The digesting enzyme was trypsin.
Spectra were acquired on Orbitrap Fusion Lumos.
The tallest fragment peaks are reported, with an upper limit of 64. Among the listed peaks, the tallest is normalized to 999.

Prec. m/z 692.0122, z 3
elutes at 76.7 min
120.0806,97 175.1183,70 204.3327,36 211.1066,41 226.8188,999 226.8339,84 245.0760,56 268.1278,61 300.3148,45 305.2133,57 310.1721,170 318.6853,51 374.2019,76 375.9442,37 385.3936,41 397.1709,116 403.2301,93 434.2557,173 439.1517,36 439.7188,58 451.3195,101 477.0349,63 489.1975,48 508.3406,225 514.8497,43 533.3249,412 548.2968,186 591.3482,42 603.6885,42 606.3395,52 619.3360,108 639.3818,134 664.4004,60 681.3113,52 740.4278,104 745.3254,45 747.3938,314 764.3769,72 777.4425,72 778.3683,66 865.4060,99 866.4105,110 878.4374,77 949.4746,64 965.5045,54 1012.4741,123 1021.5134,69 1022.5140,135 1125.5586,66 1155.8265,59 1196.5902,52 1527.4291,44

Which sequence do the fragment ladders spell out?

The precursor's neutral mass is 2073.015 Da, given m/z 692.0122 and charge 3+.

y ions in order from the C-terminus, measured from water plus a proton (19.018):
y1 175.1183: +156.1005 = R
y3 403.2301: +228.1118 = tentatively D + L/I, or E + V, or M + P, order unknown
y5 681.3113: +278.0812 = tentatively D + Y, or M + M(+15.99), order unknown
y6 778.3683: +97.0570 = P
y7 865.4060: +87.0377 = S
y8 1012.4741: +147.0681 = F
y9 1125.5586: +113.0845 = L/I
y10 1196.5902: +71.0316 = A
How far from the last y ion to MH+? 877.43 = a gap of unknown composition

b ions in order from the N-terminus, measured from a proton (1.007):
b1 434.2557: +433.2484 = E with the terminal +304.21
b2 548.2968: +114.0411 = N
b3 619.3360: +71.0392 = A
b4 747.3938: +128.0578 = Q
b5 878.4374: +131.0436 = M
b6 949.4746: +71.0372 = A

Putting the steps together: [+304.2071]-ENAQMALFSP[278.0812][228.1118]R. This is not a full sequence. Any L could be I.

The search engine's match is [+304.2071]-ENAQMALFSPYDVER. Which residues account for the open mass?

YD accounts for the 278.0812 gap (calc. 278.090).
VE accounts for the 228.1118 gap (calc. 228.111).
Total: 2073.016 Da calculated, 2073.015 Da from the precursor.

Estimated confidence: 0.99
Ions assigned: y1 (175.12) | y3 (403.23) | y5 (681.31) | y6 (778.37) | y7 (865.41) | y8 (1012.47) | y9 (1125.56) | y10 (1196.59) | b1 (434.26) | b2 (548.30) | b3 (619.34) | b4 (747.39) | b5 (878.44) | b6 (949.47) | a3 (591.35) | immonium F (120.08) | tag ion (305.21) | y7 isotope (866.41)